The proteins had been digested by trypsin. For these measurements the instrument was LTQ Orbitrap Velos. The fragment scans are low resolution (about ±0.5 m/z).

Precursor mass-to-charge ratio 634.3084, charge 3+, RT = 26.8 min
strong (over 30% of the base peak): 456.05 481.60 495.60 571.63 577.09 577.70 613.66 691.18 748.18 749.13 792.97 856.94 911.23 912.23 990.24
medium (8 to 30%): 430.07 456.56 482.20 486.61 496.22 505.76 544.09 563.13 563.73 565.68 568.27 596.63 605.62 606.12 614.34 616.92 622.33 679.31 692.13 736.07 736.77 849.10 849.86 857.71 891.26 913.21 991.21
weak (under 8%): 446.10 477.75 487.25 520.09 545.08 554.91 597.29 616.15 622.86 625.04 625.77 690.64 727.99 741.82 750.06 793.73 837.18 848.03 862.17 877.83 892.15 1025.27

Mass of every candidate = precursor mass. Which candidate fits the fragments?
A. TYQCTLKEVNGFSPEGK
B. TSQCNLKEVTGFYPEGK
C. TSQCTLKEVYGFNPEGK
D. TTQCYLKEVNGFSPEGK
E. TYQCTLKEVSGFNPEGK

C fits best. Matched ions (b and y): 7 for A, 8 for B, 21 for C, 7 for D and 13 for E.

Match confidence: very high, 99%
Fragment ions: 430.07 = y4, 446.10 = b8++, 456.05 = y8++, 486.61 = b9-H2O++, 495.60 = b9++, 505.76 = y9++, 544.09 = y5, 545.08 = y5 isotope, 568.27 = b10-H2O++, 571.63 = y15+++, 577.09 = b10++, 596.63 = b11-H2O++, 605.62 = b11++, 616.15 = b6-H2O, 679.31 = b12++, 690.64 = y12++, 691.18 = y6, 692.13 = y6 isotope, 736.77 = b13++, 748.18 = y7, 749.13 = y7 isotope, 792.97 = y14++, 849.10 = b15++, 856.94 = y15++, 877.83 = b16++, 891.26 = b8, 892.15 = b8 isotope, 911.23 = y8, 912.23 = y8 isotope, 990.24 = b9, 991.21 = b9 isotope